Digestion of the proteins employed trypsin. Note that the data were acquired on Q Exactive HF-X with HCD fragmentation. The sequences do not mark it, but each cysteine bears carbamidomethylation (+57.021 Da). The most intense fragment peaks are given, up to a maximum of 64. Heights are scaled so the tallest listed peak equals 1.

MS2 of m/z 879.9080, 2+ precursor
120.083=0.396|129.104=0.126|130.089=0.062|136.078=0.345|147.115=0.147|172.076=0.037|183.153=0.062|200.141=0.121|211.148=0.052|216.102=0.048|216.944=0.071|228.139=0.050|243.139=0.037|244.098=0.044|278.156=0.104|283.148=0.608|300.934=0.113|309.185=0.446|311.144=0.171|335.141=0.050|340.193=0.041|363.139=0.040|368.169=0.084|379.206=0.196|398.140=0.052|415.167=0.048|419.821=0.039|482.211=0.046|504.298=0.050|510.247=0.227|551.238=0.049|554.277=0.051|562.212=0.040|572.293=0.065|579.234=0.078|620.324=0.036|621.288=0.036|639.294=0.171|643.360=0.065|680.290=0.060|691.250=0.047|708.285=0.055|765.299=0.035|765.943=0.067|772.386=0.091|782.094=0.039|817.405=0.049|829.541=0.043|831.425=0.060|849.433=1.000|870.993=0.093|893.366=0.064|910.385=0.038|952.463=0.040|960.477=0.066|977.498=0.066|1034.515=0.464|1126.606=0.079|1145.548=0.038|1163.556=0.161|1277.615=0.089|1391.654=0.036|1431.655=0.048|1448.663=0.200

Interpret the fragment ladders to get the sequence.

The 2+ precursor ion, m/z 879.9080, has neutral mass 1757.801 Da.

From the C-terminus, the y series, with water plus one proton (19.018) as its origin:
y1 147.115: +128.097 = K
y2 278.156: +131.041 = M
y3 379.206: +101.050 = T
y4 510.247: +131.041 = M
y5 639.294: +129.047 = E
y7 849.433: +210.139 = possibly L/I + P (order not shown)
y8 977.498: +128.065 = Q
y9 1034.515: +57.017 = G
y10 1163.556: +129.041 = E
y11 1277.615: +114.059 = N
y12 1391.654: +114.039 = N
y13 1448.663: +57.009 = G
Final y -> MH+: 310.15 = possibly F + Y (order not shown)

b series from the N-terminal end, starting value H+ (1.007):
b2 311.144: +310.137 = possibly F + Y (order not shown)
b3 368.169: +57.025 = G
b4 482.211: +114.042 = N
b ion 910.385: +428.174 = a gap (residues unknown)

That gives <310.137>GNNEGQ<210.139>EMTMK; these steps do not settle the rest.

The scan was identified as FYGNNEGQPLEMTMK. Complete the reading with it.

The gap of 310.137 is FY, calculated 310.132.
The gap of 210.139 is PL, calculated 210.137.
Calculated mass 1757.775 Da; observed 1757.801 Da.

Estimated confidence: 0.99
Annotation: 849.43 = y7 | 283.15 = a2 | 1034.52 = y9 | 120.08 = F immonium | 136.08 = Y immonium | 510.25 = y4 | 1448.66 = y13 | 379.21 = y3 | 311.14 = b2 | 639.29 = y5 | 1163.56 = y10 | 147.12 = y1 | 129.10 = y1-H2O | 278.16 = y2 | 1277.62 = y11 | 368.17 = b3 | 579.23 = b5-NH3 | 960.48 = y8-NH3 | 977.50 = y8 | 893.37 = b8-NH3 | 183.15 = PL-CO internal | 130.09 = y1-NH3 | 831.43 = y7-H2O | 211.15 = PL internal | 335.14 = YGN internal | 216.10 = NE-CO internal | 1431.66 = y13-NH3 | 482.21 = b4 | 244.10 = NE internal | 340.19 = PLE internal | 1145.55 = y10-H2O | 910.39 = b8 | 243.14 = LE internal | 172.08 = GN internal | 621.29 = y5-H2O | 1391.65 = y12 | 765.30 = b7-NH3